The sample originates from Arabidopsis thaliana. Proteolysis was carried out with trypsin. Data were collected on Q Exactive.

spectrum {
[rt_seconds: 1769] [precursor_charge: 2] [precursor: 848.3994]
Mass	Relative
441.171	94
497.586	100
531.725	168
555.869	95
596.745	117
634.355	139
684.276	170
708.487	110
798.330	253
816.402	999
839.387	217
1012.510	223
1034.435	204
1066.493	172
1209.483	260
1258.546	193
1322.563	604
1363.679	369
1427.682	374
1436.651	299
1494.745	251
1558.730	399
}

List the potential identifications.
HMDGSGVNTYM[Oxidation]LINK
Estimated confidence: confident, 99%
Close rivals: nothing close

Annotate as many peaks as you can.
mz,ion
634.355,y5
1012.510,y8
1427.682,y13
1558.730,y14
684.276,b7
798.330,b8
531.725,b10²⁺
1209.483,b11
1322.563,b12
816.402,precursor-CH4SO²⁺
839.387,precursor-H2O²⁺

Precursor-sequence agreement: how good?
The theoretical value, m/z 848.3951, yields a relative error of +5.1 ppm.

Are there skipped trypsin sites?
None.

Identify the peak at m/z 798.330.
That peak, m/z 798.330, is b8: the first 8 residues (HMDGSGVN), charge 1+.

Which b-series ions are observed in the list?
b7, b8, b10, b11 and b12.